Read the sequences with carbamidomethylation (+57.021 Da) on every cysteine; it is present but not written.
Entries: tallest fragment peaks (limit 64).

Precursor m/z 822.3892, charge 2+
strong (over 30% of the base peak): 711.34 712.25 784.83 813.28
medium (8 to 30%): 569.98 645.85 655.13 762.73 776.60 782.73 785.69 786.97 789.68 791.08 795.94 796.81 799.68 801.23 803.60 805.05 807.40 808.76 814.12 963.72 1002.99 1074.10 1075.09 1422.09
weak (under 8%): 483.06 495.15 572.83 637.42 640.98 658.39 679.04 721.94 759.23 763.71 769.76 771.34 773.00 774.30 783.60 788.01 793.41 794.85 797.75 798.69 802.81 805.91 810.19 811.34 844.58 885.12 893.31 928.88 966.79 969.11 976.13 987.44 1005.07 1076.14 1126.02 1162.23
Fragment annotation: [(483.06, "y4"), (569.98, "y5"), (640.98, "y6"), (813.28, "p-H2O²⁺"), (1074.10, "b10"), (1075.09, "b10 iso1")]
Best hit: LFNGNEEQAASFLFG, probability 90%
Modifications: none
Molecular formula: C75H106N18O24
Theoretical neutral mass: 1642.7627 Da
Precursor mass error: +0.7 ppm
Explained intensity: 10%
Cleavages seen: 3 of 14
Order taken from the database: L1-A9, F12-G15

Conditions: Protease for the digest: trypsin. The experiment used CID for fragmentation. Fragment m/z values are accurate only to about 0.5.